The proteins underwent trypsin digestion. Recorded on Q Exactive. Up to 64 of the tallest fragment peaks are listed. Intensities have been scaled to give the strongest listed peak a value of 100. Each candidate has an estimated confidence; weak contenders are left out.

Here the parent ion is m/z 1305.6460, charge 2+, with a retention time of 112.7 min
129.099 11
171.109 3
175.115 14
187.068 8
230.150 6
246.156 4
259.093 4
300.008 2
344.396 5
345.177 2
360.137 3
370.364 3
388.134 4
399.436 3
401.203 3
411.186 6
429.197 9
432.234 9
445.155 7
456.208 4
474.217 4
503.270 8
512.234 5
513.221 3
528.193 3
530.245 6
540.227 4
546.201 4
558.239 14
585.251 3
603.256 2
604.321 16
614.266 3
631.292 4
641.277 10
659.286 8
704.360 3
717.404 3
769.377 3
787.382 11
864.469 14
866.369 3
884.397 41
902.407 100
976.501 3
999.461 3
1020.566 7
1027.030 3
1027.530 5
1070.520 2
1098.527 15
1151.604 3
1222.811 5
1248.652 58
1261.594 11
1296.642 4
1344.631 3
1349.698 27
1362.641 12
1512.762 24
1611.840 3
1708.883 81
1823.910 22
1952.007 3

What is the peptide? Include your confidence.
LGEEETKDPVYTPMGVFITAWAR (prob. 99%)

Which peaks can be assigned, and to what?
902.41 b8; 1708.88 y15; 1248.65 y11; 884.40 b8-18; 1349.70 y12; 1512.76 y13; 1823.91 y16; 604.32 y5; 1098.53 b10; 864.47 y7; 558.24 b5; 1362.64 b12; 1261.59 b11; 787.38 b7; 641.28 b6-18; 432.23 y3; 429.20 b4; 659.29 b6; 503.27 y4; 1020.57 y9; 445.16 internal GEEE; 411.19 b4-18; 230.15 internal TK; 530.25 a5; 1027.53 y18^2 isotope; 540.23 b5-18; 388.13 internal EEE; 246.16 y2; 474.22 internal ETKD; 1296.64 p-18^2; 631.29 a6; 259.09 internal EE; 1344.63 b12-18; 769.38 b7-18; 1611.84 y14; 999.46 b9; 1027.03 y18^2; 1151.60 y10; 1952.01 y17; 976.50 y17^2; 360.14 internal EET; 717.40 y6; 401.20 a4; 345.18 internal TKD